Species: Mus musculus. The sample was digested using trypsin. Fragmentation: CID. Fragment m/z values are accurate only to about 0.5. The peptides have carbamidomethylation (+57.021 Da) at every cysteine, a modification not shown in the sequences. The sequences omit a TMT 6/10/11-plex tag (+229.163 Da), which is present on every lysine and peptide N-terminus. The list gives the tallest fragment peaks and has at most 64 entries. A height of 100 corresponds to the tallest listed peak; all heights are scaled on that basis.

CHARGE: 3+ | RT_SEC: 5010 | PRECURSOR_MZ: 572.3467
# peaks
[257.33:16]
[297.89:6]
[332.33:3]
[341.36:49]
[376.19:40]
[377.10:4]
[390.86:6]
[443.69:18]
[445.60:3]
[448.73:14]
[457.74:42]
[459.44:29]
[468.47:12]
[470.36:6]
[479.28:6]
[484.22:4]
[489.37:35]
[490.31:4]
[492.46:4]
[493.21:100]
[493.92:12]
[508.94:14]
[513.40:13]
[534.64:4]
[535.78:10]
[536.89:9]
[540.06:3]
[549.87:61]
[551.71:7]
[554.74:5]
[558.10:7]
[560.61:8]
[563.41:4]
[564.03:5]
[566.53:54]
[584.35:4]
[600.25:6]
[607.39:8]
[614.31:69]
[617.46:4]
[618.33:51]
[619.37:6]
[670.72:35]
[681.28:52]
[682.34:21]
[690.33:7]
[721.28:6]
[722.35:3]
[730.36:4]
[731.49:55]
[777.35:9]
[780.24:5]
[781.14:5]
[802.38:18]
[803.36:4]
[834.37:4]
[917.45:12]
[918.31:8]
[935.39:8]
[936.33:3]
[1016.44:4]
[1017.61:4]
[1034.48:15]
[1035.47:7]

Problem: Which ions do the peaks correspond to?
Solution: y_1 +K (376.19); y_2 +H (513.40); y_2++ (257.33); y_3 +A (584.35); y_4 +P (681.28); y_4++ (341.36); y_5++ +V (390.86); b_4 (721.28); b_5 +L (834.37); b_6 +T (935.39); b_6++ (468.47); b_7 +V (1034.48); b_10++ +PAH (670.72); b_6-H2O (917.45); b_6-H2O++ (459.44); b_7-H2O++ (508.94); y_1 isotope (377.10); y_4 isotope (682.34); b_4 isotope (722.35); b_6-H2O isotope (918.31); b_6 isotope (936.33); b_7 isotope (1035.47)

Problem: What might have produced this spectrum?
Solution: ITNYLTVPAHK
How sure: 99%

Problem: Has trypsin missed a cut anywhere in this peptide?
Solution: Missed sites: 0.

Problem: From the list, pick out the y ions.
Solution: y1, y2, y3, y4 and y5.

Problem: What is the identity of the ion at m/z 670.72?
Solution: m/z 670.72 is b_10++: the first 10 residues (ITNYLTVPAH), charge 2+.

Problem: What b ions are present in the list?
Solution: b4, b5, b6, b7 and b10.